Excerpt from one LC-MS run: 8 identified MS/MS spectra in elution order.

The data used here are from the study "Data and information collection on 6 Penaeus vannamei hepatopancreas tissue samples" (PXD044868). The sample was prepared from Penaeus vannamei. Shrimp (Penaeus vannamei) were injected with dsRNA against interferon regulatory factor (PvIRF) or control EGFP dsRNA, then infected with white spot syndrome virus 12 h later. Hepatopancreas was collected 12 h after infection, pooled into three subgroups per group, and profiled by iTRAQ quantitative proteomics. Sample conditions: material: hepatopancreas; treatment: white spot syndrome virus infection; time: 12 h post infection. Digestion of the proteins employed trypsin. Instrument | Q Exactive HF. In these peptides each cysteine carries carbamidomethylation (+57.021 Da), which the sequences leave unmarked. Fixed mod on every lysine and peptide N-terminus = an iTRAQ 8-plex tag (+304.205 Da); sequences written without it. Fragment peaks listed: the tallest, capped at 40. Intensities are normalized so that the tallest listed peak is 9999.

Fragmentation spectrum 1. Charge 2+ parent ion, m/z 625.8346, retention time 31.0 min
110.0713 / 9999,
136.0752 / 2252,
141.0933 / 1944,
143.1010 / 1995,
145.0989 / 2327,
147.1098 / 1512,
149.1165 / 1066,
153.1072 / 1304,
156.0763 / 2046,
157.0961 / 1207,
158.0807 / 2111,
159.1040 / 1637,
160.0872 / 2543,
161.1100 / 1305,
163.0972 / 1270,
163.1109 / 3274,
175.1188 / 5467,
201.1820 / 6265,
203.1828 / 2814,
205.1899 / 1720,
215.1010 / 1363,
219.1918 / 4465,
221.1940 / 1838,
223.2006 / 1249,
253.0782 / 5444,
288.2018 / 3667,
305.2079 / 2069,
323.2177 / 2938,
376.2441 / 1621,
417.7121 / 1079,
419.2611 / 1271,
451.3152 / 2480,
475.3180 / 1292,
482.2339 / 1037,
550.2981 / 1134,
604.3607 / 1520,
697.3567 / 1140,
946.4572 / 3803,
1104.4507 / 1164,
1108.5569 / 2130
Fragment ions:
m/z 110.0713: imm(H)
m/z 175.1188: y1
m/z 288.2018: y2
m/z 417.7121: b4²⁺
m/z 419.2611: b1
m/z 482.2339: b5²⁺
m/z 550.2981: b2
m/z 697.3567: b3
m/z 946.4572: b5-NH3
Sequence: NMFHELR
Match probability: 98%
Lower-ranked matches: none found
Theoretical neutral mass: 1249.6544 Da
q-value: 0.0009

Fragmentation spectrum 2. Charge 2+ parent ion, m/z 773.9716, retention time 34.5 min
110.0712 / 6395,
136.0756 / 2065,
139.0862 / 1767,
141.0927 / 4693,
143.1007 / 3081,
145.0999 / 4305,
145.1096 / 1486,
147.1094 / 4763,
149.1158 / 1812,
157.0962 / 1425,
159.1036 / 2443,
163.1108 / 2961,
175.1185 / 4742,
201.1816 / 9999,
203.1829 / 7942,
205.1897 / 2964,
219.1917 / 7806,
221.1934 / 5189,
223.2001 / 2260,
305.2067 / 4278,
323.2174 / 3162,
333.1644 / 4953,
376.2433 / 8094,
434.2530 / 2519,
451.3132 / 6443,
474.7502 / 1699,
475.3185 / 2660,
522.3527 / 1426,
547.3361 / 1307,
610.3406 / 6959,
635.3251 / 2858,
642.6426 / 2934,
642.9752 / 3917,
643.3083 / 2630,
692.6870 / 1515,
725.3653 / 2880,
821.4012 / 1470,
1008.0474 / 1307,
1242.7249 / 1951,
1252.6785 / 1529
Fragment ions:
m/z 110.0712: imm(H)
m/z 434.2530: b1
m/z 451.3132: y1
m/z 522.3527: y2
m/z 547.3361: b2
Sequence: ELIDHIAK
Match probability: 90%
Lower-ranked matches: none found
Theoretical neutral mass: 1545.9340 Da
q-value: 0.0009

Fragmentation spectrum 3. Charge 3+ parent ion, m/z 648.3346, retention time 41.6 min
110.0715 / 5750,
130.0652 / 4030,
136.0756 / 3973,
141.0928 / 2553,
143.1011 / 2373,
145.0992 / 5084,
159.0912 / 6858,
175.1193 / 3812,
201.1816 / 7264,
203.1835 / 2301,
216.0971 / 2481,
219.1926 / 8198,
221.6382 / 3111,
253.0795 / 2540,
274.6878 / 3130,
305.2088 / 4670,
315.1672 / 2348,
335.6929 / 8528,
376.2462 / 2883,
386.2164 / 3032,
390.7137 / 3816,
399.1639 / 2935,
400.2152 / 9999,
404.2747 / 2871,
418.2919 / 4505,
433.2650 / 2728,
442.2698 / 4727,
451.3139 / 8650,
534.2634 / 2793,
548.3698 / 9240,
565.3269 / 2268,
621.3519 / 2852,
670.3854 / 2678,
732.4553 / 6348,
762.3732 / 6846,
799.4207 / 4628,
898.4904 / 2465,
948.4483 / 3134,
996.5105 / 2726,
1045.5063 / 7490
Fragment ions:
m/z 110.0715: imm(H)
m/z 159.0912: imm(W)
m/z 175.1193: y1
m/z 216.0971: int(SQ)
m/z 221.6382: b1²⁺
m/z 315.1672: y6-H2O²⁺
m/z 335.6929: b3²⁺
m/z 399.1639: int(PWD)
m/z 400.2152: b4²⁺
m/z 442.2698: b1
m/z 534.2634: y5
m/z 670.3854: b3
m/z 762.3732: y7
m/z 799.4207: b4
m/z 898.4904: b5
m/z 948.4483: y8
m/z 1045.5063: y9
Sequence: HLDEVPWDLSQSGR
Match probability: 99%
Lower-ranked matches: none found
Theoretical neutral mass: 1941.9851 Da
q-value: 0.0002

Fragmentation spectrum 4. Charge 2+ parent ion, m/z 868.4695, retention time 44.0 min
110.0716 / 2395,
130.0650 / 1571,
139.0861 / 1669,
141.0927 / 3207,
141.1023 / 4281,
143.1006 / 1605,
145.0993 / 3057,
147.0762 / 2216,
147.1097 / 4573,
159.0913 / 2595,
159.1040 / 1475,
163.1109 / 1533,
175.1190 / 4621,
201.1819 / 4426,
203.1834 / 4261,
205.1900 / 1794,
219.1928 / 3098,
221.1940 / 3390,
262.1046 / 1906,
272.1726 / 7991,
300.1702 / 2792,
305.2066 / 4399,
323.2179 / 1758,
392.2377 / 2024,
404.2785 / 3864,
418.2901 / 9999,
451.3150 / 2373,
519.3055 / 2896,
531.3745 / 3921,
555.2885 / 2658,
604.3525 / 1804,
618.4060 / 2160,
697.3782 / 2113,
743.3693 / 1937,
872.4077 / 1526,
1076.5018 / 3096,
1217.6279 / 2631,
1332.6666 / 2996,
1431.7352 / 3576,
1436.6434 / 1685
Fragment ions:
m/z 175.1190: y1
m/z 404.2785: b1
m/z 519.3055: b2
m/z 1217.6279: y10
m/z 1332.6666: y11
m/z 1431.7352: b10-NH3
Sequence: VDELTSEQEILR
Match probability: 90%
Lower-ranked matches: none found
Theoretical neutral mass: 1734.9306 Da
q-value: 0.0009

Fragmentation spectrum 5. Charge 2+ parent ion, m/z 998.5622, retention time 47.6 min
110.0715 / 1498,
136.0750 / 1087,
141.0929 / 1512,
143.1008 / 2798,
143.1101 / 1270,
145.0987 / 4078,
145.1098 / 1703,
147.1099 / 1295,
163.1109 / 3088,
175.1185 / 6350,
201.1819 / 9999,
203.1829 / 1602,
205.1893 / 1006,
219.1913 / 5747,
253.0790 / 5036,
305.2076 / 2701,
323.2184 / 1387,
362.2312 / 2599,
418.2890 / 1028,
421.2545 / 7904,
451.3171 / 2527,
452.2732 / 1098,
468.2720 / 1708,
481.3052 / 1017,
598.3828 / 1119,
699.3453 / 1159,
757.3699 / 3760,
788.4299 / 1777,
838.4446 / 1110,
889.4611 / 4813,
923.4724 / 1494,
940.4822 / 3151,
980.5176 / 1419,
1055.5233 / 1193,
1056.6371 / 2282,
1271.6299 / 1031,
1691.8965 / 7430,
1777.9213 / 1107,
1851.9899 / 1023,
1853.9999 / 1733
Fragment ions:
m/z 136.0750: imm(Y)
m/z 175.1185: y1
m/z 362.2312: b1
m/z 421.2545: y3
m/z 481.3052: a2
m/z 699.3453: y5
m/z 788.4299: b8²⁺
m/z 923.4724: y7-NH3
m/z 940.4822: y7
m/z 1055.5233: y8
m/z 1056.6371: b4
Sequence: GFKDQIYDVFR
Match probability: 99%
Lower-ranked matches: none found
Theoretical neutral mass: 1995.1039 Da
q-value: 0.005

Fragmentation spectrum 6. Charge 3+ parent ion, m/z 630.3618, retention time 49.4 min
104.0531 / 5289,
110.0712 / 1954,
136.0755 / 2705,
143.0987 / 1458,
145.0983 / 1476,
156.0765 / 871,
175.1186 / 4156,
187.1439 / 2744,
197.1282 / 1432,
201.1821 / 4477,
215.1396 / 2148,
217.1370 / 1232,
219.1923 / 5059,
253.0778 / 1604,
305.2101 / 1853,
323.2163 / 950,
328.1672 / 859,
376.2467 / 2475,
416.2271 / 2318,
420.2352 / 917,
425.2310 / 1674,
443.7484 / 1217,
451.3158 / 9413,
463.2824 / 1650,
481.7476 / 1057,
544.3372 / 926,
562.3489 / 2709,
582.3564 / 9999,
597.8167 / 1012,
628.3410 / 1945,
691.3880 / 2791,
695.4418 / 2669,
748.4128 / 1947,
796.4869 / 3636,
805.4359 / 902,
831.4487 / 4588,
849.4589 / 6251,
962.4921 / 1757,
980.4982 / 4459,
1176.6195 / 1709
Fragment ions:
m/z 104.0531: imm(M)
m/z 187.1439: int(IT-CO)
m/z 197.1282: int(IT-H2O)
m/z 215.1396: int(IT)
m/z 305.2101: whole tag
m/z 376.2467: b1
m/z 451.3158: y1
m/z 463.2824: b2
m/z 544.3372: b3-H2O
m/z 562.3489: b3
m/z 582.3564: y2
m/z 691.3880: b4
m/z 695.4418: y3
m/z 748.4128: b5
m/z 796.4869: y4
m/z 831.4487: b6-H2O
m/z 849.4589: b6
m/z 962.4921: b7-H2O
m/z 980.4982: b7
m/z 1176.6195: b9-H2O
Sequence: ASVEGTMITLMK
Match probability: 99%
Lower-ranked matches: none found
Theoretical neutral mass: 1888.0623 Da
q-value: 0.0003

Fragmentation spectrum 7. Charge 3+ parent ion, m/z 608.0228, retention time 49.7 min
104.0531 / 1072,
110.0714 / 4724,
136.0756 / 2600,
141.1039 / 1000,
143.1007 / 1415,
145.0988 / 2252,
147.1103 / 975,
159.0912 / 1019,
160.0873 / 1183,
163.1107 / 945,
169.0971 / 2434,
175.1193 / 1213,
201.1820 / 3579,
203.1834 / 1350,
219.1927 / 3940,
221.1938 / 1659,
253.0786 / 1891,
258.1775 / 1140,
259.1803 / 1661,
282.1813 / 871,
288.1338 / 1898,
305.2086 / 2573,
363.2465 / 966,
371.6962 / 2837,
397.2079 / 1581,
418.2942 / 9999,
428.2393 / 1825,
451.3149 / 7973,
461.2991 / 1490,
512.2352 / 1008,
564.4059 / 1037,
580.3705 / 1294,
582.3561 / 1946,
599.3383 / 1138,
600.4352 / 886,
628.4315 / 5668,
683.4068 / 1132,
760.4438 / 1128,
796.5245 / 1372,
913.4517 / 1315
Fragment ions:
m/z 104.0531: imm(M)
m/z 282.1813: int(LPA)
m/z 305.2086: whole tag
m/z 397.2079: int(PALD)
m/z 418.2942: b1
m/z 451.3149: y1
m/z 512.2352: int(PALDD)
m/z 582.3561: y2
m/z 600.4352: a3
m/z 628.4315: b3
m/z 683.4068: y3
m/z 796.5245: b5
m/z 913.4517: y5
Sequence: LPLPALDDTMK
Match probability: 99%
Lower-ranked matches: none found
Theoretical neutral mass: 1821.0531 Da
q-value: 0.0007

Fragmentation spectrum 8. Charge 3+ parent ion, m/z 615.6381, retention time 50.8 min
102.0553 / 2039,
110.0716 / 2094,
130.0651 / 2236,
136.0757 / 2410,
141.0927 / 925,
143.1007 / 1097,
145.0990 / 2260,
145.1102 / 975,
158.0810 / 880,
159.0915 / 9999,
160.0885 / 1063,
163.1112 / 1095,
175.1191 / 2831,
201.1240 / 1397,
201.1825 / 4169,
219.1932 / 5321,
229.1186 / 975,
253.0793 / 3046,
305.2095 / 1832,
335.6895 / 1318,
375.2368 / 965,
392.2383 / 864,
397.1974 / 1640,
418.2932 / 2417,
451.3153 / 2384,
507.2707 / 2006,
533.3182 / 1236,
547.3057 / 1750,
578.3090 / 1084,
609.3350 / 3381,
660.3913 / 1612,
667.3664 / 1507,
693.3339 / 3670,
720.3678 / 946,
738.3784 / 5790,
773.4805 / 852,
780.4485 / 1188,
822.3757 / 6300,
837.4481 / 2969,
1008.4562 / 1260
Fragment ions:
m/z 102.0553: imm(E)
m/z 159.0915: imm(W)
m/z 175.1191: y1
m/z 201.1240: int(TV)
m/z 229.1186: int(VE)
m/z 375.2368: y3
m/z 507.2707: b2
m/z 578.3090: b3
m/z 609.3350: y5
m/z 693.3339: b4
m/z 720.3678: y6-H2O
m/z 738.3784: y6
m/z 822.3757: b5
m/z 837.4481: y7
m/z 1008.4562: b6
Sequence: SDADEWVESFTVR
Match probability: 99%
Lower-ranked matches: none found
Theoretical neutral mass: 1843.8895 Da
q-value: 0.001